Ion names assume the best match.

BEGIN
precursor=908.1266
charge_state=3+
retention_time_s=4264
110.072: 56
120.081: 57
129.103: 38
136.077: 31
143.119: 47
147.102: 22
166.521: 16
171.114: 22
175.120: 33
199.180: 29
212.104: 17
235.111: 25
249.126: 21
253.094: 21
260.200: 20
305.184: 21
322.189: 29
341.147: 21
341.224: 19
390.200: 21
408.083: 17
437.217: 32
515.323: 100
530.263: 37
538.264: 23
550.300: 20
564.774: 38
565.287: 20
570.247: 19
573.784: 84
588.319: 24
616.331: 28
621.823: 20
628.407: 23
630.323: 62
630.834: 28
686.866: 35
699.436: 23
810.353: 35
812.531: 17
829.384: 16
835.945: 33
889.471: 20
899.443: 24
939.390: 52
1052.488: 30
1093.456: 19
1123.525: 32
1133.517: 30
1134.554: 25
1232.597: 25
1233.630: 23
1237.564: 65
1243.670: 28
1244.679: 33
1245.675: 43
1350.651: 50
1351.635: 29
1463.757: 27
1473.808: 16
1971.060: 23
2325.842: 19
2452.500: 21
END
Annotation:
110.072,imm(H)
175.120,y1
322.189,b3
437.217,b4
530.263,b10^2+
550.300,b5
564.774,b11-18^2+
573.784,b11^2+
630.323,b12^2+
686.866,b13^2+
810.353,y7
835.945,b16^2+
939.390,y8
1052.488,y9
1123.525,y10
1134.554,y21-18^2+
1237.564,y11
1350.651,y12
Best hit: ALHDISGIDHSLILNALESTNSMDR
ID confidence: confident
Mods: none; Theoretical neutral mass: 2721.3392 Da; Error: +6.9 ppm; Explained intensity: 39%; Protein: Arginine--tRNA ligase, mitochondrial (MSR1, P38714); Observed mass: 2721.358 Da; Residues the ladder does not order: A1-H3, S6-H10, S19-D24

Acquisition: Biological source: Saccharomyces cerevisiae. Experimental condition: material: mitochondria; genotype: wild type; method: Orbitrap Exploris 480, DDA positive mode. The protein sample was treated with trypsin for digestion. The fragmentation method was HCD.